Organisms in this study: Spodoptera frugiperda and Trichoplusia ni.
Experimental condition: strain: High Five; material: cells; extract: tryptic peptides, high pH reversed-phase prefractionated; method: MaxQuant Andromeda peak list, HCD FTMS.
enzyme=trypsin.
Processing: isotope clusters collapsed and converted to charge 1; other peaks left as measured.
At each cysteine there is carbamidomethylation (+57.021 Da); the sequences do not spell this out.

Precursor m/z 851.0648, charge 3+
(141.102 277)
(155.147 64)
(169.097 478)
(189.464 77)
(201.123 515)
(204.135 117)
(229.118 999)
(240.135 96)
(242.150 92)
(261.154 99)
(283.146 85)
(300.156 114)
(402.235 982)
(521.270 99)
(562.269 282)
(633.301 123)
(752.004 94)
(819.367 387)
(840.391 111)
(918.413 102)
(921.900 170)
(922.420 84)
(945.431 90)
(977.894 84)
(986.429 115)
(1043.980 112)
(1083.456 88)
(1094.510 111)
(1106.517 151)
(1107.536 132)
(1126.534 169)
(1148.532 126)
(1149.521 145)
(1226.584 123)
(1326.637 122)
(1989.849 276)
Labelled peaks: [(141.102, "internal AP-CO"), (169.097, "internal AP"), (201.123, "a(2)"), (204.135, "y(2)"), (229.118, "b(2)"), (240.135, "internal APA"), (242.150, "internal IQ"), (300.156, "b(3)"), (402.235, "y(4)"), (562.269, "y(5)"), (633.301, "y(6)"), (819.367, "y(8)"), (921.900, "y(17)^2+"), (1106.517, "y(11)"), (1126.534, "y(21)^2+"), (1226.584, "y(23)^2+")]
Matches:
1. VEAPAIQYTSTHM[Oxidation]STVADACPTGK	0.90
Modifications: oxidation on M13
Formula: C107H171N29O39S2
Theoretical neutral mass: 2550.1730 Da
Precursor error: -0.2 ppm
Matched intensity: 70%
Bond coverage: 10 of 23
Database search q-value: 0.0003
Species: Trichoplusia ni
Observed mass: 2550.173 Da
Residues whose order the peaks leave open: P4-Q7, Y8-M13, S14-V16, A17-D18, P21-T22, G23-K24